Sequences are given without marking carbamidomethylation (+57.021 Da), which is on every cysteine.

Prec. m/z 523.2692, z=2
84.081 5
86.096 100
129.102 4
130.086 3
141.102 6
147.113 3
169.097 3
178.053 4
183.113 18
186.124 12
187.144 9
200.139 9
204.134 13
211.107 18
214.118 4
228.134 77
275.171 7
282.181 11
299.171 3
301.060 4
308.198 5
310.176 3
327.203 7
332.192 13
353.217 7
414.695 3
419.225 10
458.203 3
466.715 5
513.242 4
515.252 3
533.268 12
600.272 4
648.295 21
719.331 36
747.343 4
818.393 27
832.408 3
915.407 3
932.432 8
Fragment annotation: no assignments
Putative IDs: not identified
Observed mass: 1044.524 Da

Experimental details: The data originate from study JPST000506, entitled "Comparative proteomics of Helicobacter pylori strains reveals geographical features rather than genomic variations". The sample: organism: Helicobacter pylori. The digestion used trypsin.